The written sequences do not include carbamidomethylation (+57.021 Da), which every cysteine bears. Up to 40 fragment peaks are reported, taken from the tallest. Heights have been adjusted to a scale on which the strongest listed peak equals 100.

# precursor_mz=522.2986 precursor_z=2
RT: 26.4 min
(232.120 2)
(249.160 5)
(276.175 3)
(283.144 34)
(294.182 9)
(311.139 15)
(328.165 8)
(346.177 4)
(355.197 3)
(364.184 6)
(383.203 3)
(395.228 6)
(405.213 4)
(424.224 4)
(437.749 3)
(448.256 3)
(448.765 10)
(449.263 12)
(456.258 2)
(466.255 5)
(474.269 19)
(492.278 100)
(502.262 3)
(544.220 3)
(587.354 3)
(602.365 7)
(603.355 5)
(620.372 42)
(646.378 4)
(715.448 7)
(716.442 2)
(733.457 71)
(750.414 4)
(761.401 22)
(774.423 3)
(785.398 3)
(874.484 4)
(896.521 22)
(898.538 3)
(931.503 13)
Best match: FYLKPTFK
Confidence: 0.99
Calculated mass: 1042.5852 Da | Mass error: -2.4 ppm | Bonds covered: 6 of 7 | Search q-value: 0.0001 | Stretches of unproven order: F7-K8
Ions assigned:
283.144,a2
294.182,y2
311.139,b2
328.165,internal PTF-H2O
346.177,internal PTF
395.228,y3
424.224,b3
448.765,y7(2+)
474.269,y4-H2O
492.278,y4
602.365,y5-H2O
603.355,y5-NH3
620.372,y5
715.448,y6-H2O
716.442,y6-NH3
733.457,y6
750.414,b6
896.521,y7

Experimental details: Organism of origin: Flavobacterium sp. F52. The sample: strain: DSM2064 (UW101); material: whole cells; medium: minimal A medium with xyloglucan. Digestion of the proteins employed trypsin. The data come from Orbitrap Fusion.